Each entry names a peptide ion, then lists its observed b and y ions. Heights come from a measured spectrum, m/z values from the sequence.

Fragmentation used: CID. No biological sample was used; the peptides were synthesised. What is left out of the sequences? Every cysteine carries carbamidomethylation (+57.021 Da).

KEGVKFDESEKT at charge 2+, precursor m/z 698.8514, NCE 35
248.160|3.1 "y2"
258.145|4.1 "b2"
315.166|0.3 "b3"
345.203|0.8 "b6++"
377.203|0.6 "y3"
402.716|0.3 "b7++"
414.235|4.8 "b4"
428.190|0.2 "y7++"
464.235|4.6 "y4"
467.237|0.1 "b8++"
492.238|1.5 "y8++"
510.753|0.3 "b9++"
542.330|6.9 "b5"
570.283|3.5 "y10++"
575.275|11.1 "b10++"
593.278|12.5 "y5"
634.804|20.7 "y11++"
639.322|100.0 "b11++"
689.398|28.5 "b6"
708.305|2.7 "y6"
804.425|21.6 "b7"
855.373|8.7 "y7"
933.468|10.7 "b8"
983.468|9.9 "y8"
1020.500|9.3 "b9"
1082.536|0.8 "y9"
1139.558|10.5 "y10"
1149.542|40.0 "b10"
1268.600|5.7 "y11"
1277.637|0.2 "b11"

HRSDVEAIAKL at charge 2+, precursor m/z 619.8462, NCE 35
258.181|1.1 "y5++"
260.197|3.5 "y2"
294.167|0.6 "b2"
298.151|0.4 "b5++"
322.703|0.6 "y6++"
331.234|7.7 "y3"
372.237|0.6 "y7++"
381.199|0.9 "b3"
398.191|11.1 "b7++"
429.750|0.4 "y8++"
444.318|2.9 "y4"
454.733|11.7 "b8++"
473.266|0.4 "y9++"
490.251|15.4 "b9++"
496.226|5.5 "b4"
515.355|3.1 "y5"
551.317|27.9 "y10++"
554.299|100.0 "b10++"
595.295|4.5 "b5"
644.398|0.5 "y6"
724.337|3.4 "b6"
743.466|3.1 "y7"
795.374|6.4 "b7"
858.493|0.8 "y8"
908.458|23.3 "b8"
945.525|1.1 "y9"
979.496|21.5 "b9"
1101.626|5.0 "y10"
1107.591|1.2 "b10"

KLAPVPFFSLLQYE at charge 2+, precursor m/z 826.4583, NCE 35
242.186|2.0 "b2"
311.124|5.5 "y2"
313.223|1.4 "b3"
377.237|1.2 "b7++"
410.276|3.4 "b4"
439.182|3.8 "y3"
494.287|0.6 "b9++"
509.345|25.8 "b5"
552.266|4.4 "y4"
606.397|4.3 "b6"
607.371|4.3 "b11++"
665.350|5.8 "y5"
671.400|10.2 "b12++"
752.383|100.0 "y6"
752.932|100.0 "b13++"
753.466|51.7 "b7"
899.451|8.0 "y7"
900.534|7.3 "b8"
987.566|3.4 "b9"
1046.519|3.7 "y8"
1100.650|8.2 "b10"
1143.572|30.8 "y9"
1213.734|13.7 "b11"
1242.641|0.7 "y10"
1339.693|5.9 "y11"
1341.793|17.0 "b12"
1410.730|3.7 "y12"
1504.856|2.6 "b13"
1523.814|1.7 "y13"

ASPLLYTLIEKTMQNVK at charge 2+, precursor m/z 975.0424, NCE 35
360.224|5.5 "y3"
369.213|6.3 "b4"
482.297|10.5 "b5"
488.283|7.3 "y4"
489.258|1.1 "y8++"
602.342|1.7 "y10++"
615.361|1.6 "b11++"
619.323|10.0 "y5"
645.361|11.4 "b6"
652.866|2.2 "y11++"
720.371|35.9 "y6"
731.405|2.7 "b13++"
734.397|15.7 "y12++"
746.408|6.8 "b7"
790.939|20.0 "y13++"
795.434|3.2 "b14++"
847.482|1.9 "y14++"
848.466|37.1 "y7"
852.455|7.6 "b15++"
859.492|15.8 "b8"
896.008|100.0 "y15++"
901.990|17.2 "b16++"
939.524|9.3 "y16++"
977.508|3.0 "y8"
1090.593|61.2 "y9"
1101.619|14.3 "b10"
1203.677|33.2 "y10"
1229.714|3.4 "b11"
1304.724|53.3 "y11"
1330.762|11.2 "b12"
1461.802|5.3 "b13"
1467.788|40.9 "y12"
1580.872|9.5 "y13"
1589.861|6.0 "b14"
1693.956|0.8 "y14"
1703.904|3.6 "b15"
1802.972|3.2 "b16"

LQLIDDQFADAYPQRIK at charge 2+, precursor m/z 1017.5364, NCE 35
355.234|9.2 "b3"
416.298|2.9 "y3"
468.318|3.2 "b4"
495.772|3.7 "y8++"
531.291|0.2 "y9++"
544.357|1.9 "y4"
583.345|5.4 "b5"
604.825|0.3 "y10++"
641.409|83.0 "y5"
668.854|2.5 "y11++"
698.372|8.8 "b6"
726.367|6.9 "y12++"
783.881|3.7 "y13++"
804.473|27.4 "y6"
826.430|4.0 "b7"
840.423|5.6 "y14++"
875.510|100.0 "y7"
887.942|7.2 "b15++"
944.484|2.8 "b16++"
973.499|9.0 "b8"
990.537|21.2 "y8"
1044.536|5.9 "b9"
1061.574|18.5 "y9"
1159.563|24.8 "b10"
1208.642|17.3 "y10"
1230.600|5.4 "b11"
1336.701|30.7 "y11"
1393.663|10.7 "b12"
1451.728|22.6 "y12"
1490.716|0.2 "b13"
1566.755|17.3 "y13"
1618.775|0.5 "b14"
1679.839|5.1 "y14"
1774.876|1.9 "b15"
1792.923|4.3 "y15"
1887.960|0.9 "b16"
1920.981|0.1 "y16"

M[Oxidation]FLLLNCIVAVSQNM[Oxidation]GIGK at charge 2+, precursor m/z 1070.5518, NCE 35
317.218|1.2 "y3"
374.240|1.5 "y4"
408.195|10.3 "b3"
475.242|1.6 "y9++"
510.761|0.7 "y10++"
521.275|10.1 "y5"
521.279|10.1 "b4"
560.295|0.8 "y11++"
634.363|14.6 "b5"
635.318|13.4 "y6"
748.406|12.7 "b6"
753.874|3.3 "y14++"
763.377|10.5 "y7"
810.416|6.2 "y15++"
850.409|100.0 "y8"
908.437|13.5 "b7"
923.500|13.5 "y17++"
949.477|34.4 "y9"
1020.514|55.7 "y10"
1021.521|39.5 "b8"
1119.583|26.2 "y11"
1120.589|37.5 "b9"
1191.626|16.5 "b10"
1232.667|15.8 "y12"
1290.695|40.7 "b11"
1377.727|10.1 "b12"
1392.697|16.8 "y13"
1506.740|21.8 "y14"
1619.824|14.3 "y15"
1619.828|14.3 "b14"
1732.908|5.7 "y16"
1766.864|5.1 "b15"
1845.993|0.3 "y17"
1936.969|5.3 "b17"
1993.991|1.2 "b18"

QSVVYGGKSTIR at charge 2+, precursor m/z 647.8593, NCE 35
216.098|8.0 "b2"
288.203|5.0 "y2"
315.166|14.5 "b3"
331.203|14.0 "y6++"
389.251|11.7 "y3"
410.222|3.1 "b8++"
414.235|9.3 "b4"
441.246|16.3 "y8++"
476.283|49.2 "y4"
490.780|15.0 "y9++"
540.314|100.0 "y10++"
577.298|29.7 "b5"
604.378|32.3 "y5"
634.320|11.6 "b6"
661.399|12.1 "y6"
691.341|3.4 "b7"
718.421|80.9 "y7"
819.436|10.7 "b8"
881.484|59.8 "y8"
906.468|22.5 "b9"
980.552|36.1 "y9"
1007.516|3.9 "b10"
1079.621|14.6 "y10"
1120.600|7.6 "b11"
1166.653|25.1 "y11"

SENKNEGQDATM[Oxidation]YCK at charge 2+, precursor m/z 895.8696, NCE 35
307.143|13.5 "y2"
331.125|2.1 "b3"
380.167|0.2 "b7++"
444.196|0.4 "b8++"
452.681|2.8 "y7++"
459.220|10.0 "b4"
470.207|18.9 "y3"
516.710|1.4 "y8++"
537.228|1.1 "b10++"
545.221|0.6 "y9++"
573.263|16.0 "b5"
587.752|1.0 "b11++"
617.242|21.5 "y4"
661.270|1.0 "b12++"
702.305|43.3 "b6"
718.290|30.0 "y5"
730.811|24.8 "y12++"
742.802|3.7 "b13++"
759.327|5.9 "b7"
787.832|100.0 "y13++"
789.327|92.8 "y6"
852.354|8.6 "y14++"
887.385|91.6 "b8"
904.354|9.3 "y7"
1002.412|66.6 "b9"
1032.412|7.9 "y8"
1073.449|13.4 "b10"
1089.434|78.1 "y9"
1174.497|13.6 "b11"
1218.477|39.1 "y10"
1321.532|9.9 "b12"
1332.520|64.0 "y11"
1460.615|2.4 "y12"
1484.596|10.3 "b13"
1574.657|1.1 "y13"
1644.626|3.2 "b14"

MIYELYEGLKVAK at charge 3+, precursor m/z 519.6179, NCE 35
147.113|0.1 "y1"
159.113|0.2 "y3++"
218.150|1.5 "y2"
223.160|0.3 "y4++"
245.132|7.8 "b2"
308.213|0.8 "y6++"
317.218|0.4 "y3"
372.734|1.3 "y7++"
408.195|2.0 "b3"
445.313|0.9 "y4"
454.266|2.8 "y8++"
510.808|16.0 "y9++"
537.238|0.7 "b4"
558.397|0.6 "y5"
575.329|5.3 "y10++"
615.419|1.3 "y6"
650.322|1.0 "b5"
656.861|100.0 "y11++"
670.352|0.4 "b11++"
705.870|0.7 "b12++"
713.403|17.8 "y12++"
744.461|0.5 "y7"
813.385|0.4 "b6"
907.525|0.5 "y8"
942.428|0.1 "b7"
999.449|0.1 "b8"
1020.609|0.2 "y9"
1149.651|0.1 "y10"
1240.628|0.1 "b10"